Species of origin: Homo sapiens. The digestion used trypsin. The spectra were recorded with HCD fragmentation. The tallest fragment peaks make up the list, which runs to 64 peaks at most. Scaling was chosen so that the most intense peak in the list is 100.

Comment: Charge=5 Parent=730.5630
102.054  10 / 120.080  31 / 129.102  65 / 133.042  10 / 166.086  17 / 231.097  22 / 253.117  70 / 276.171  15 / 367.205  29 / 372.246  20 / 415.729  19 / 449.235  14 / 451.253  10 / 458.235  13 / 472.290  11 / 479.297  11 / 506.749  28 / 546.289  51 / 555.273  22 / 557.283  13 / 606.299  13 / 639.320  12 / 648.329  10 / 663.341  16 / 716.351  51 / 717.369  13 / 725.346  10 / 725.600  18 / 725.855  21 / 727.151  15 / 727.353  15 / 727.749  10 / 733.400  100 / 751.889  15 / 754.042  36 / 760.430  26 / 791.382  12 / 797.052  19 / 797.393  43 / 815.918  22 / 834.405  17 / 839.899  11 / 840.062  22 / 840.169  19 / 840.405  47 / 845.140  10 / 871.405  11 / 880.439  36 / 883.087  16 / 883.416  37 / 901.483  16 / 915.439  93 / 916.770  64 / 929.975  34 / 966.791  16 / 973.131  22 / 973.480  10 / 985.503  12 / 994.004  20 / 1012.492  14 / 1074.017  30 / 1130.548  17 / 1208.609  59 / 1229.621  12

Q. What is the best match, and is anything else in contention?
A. {"KFPVFNPATEEELC(+57.02)QVEEGDKEDVDKAVKAAR": "confident"}

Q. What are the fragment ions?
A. 102.054 = E immonium | 120.080 = F immonium | 133.042 = C(cam) immonium | 231.097 = internal TE | 276.171 = b2 | 367.205 = b6++ | 372.246 = y7++ | 415.729 = b7++ | 451.253 = b8++ | 458.235 = internal PVFN | 472.290 = b4 | 479.297 = y9++ | 557.283 = b10-H2O++ | 716.351 = y19+++ | 727.151 = prec-NH3^5 | 727.353 = prec-NH3^5 13C | 733.400 = b6 | 751.889 = b13++ | 754.042 = y20+++ | 797.052 = y21+++ | 797.393 = y21+++ 13C | 815.918 = y15++ | 840.062 = y22+++ | 880.439 = y16++ | 883.087 = y23+++ | 883.416 = y23+++ 13C | 901.483 = b8 | 916.770 = y24+++ | 929.975 = y17++ | 985.503 = b9-NH3 | 994.004 = y18++ | 1074.017 = y19++ | 1130.548 = y20++

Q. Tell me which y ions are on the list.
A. y7, y9, y15, y16, y17, y18, y19, y20, y21, y22, y23 and y24.